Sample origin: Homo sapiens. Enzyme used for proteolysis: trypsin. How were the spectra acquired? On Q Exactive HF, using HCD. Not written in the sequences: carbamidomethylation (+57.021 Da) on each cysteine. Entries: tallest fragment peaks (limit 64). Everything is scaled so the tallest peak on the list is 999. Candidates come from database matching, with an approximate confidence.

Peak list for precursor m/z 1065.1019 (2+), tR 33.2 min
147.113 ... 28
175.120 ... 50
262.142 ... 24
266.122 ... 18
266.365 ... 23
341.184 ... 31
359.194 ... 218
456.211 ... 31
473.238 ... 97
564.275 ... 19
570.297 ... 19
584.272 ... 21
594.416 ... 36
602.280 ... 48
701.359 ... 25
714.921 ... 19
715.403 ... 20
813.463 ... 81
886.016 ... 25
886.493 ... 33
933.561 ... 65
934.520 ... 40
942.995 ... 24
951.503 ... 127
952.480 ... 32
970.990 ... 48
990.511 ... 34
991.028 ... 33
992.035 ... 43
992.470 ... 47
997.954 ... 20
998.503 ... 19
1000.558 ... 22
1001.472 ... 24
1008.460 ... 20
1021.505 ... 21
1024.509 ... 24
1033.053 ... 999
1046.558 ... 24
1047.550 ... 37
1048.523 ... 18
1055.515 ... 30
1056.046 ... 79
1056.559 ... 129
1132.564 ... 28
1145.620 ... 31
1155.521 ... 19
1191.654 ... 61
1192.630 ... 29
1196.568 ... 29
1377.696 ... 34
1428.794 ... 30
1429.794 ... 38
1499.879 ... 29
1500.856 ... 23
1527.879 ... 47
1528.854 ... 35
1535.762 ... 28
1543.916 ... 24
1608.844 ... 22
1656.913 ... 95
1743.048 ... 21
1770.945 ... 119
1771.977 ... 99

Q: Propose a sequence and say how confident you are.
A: VKPIRPIGIFSGYVENPDK (99%)

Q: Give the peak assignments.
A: 147.113 is y1, 262.142 is y2, 359.194 is y3, 473.238 is y4, 602.280 is y5, 701.359 is y6, 1008.460 is y9, 1155.521 is y10, 1535.762 is y14, 951.503 is y17(2+), 594.416 is b5, 714.921 is b13(2+), 1527.879 is b14, 886.016 is b16(2+), 934.520 is b17(2+), 992.035 is b18(2+), 341.184 is y3-H2O, 456.211 is y4-NH3, 584.272 is y5-H2O, 942.995 is y17-NH3(2+), 1056.559 is prec-NH3(2+)